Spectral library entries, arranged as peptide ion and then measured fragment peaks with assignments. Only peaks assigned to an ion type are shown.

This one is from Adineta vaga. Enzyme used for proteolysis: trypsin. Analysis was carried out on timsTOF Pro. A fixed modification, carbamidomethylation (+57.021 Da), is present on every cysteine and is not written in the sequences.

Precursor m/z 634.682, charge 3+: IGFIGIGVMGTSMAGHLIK
1. 1145.583;613 <y(11)>
2. 1014.540;999 <y(10)>
3. 996.533;217 <y(10)-H2O>
4. 957.518;213 <y(9)>
5. 856.473;633 <y(8)>
6. 769.439;350 <y(7)>
7. 736.395;242 <y(15)++>
8. 658.395;223 <b(7)>
9. 651.340;205 <y(13)++>
10. 642.337;143 <y(13)-H2O++>
11. 638.396;557 <y(6)>
12. 567.363;458 <y(5)>
13. 375.204;366 <int. GFIG>
14. 327.202;287 <int. GIGV>
15. 318.183;377 <b(3)>
Probability correct: 0.99

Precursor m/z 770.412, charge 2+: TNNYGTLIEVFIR
1. 1210.677;285 <y(10)>
2. 1047.614;999 <y(9)>
3. 1029.608;77 <y(9)-H2O>
4. 990.600;391 <y(8)>
5. 889.550;550 <y(7)>
6. 776.464;680 <y(6)>
7. 761.900;146 <precursor-NH3++>
8. 747.332;80 <b(7)-NH3>
9. 663.383;726 <y(5)>
10. 654.356;147 <y(11)-NH3++>
11. 634.246;83 <b(6)-NH3>
12. 534.338;274 <y(4)>
13. 533.199;90 <b(5)-NH3>
14. 493.207;161 <b(4)>
15. 465.209;237 <a(4)>
16. 435.272;189 <y(3)>
17. 330.142;215 <b(3)>
18. 313.114;86 <b(3)-NH3>
19. 216.099;133 <b(2)>
Probability correct: 0.99

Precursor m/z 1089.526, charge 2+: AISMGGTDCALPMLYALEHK
1. 1445.733;60 <y(12)>
2. 1285.692;60 <y(11)>
3. 1214.659;157 <y(10)>
4. 1101.577;999 <y(9)>
5. 1081.019;231 <precursor-NH3++>
6. 1080.517;144 <precursor-H2O++>
7. 1077.473;361 <b(11)>
8. 1059.460;183 <b(11)-H2O>
9. 1049.479;114 <a(11)>
10. 997.466;387 <y(18)++>
11. 988.459;94 <y(18)-H2O++>
12. 964.388;299 <b(10)>
13. 953.947;99 <y(17)++>
14. 946.376;79 <b(10)-H2O>
15. 893.352;210 <b(9)>
16. 888.429;130 <y(16)++>
17. 875.339;123 <b(9)-H2O>
18. 873.486;197 <y(7)>
19. 859.915;63 <y(15)++>
20. 760.398;397 <y(6)>
21. 733.318;207 <b(8)>
22. 689.371;65 <int. PMLYAL>
23. 618.289;52 <b(7)>
24. 600.281;117 <b(7)-H2O>
25. 597.336;369 <y(5)>
26. 526.299;177 <y(4)>
27. 517.249;84 <b(6)>
28. 499.234;93 <b(6)-H2O>
29. 413.216;124 <y(3)>
30. 403.202;58 <b(4)>
31. 284.173;103 <y(2)>
32. 272.159;97 <b(3)>
33. 266.163;60 <y(2)-H2O>
34. 254.151;78 <b(3)-H2O>
Probability correct: 0.99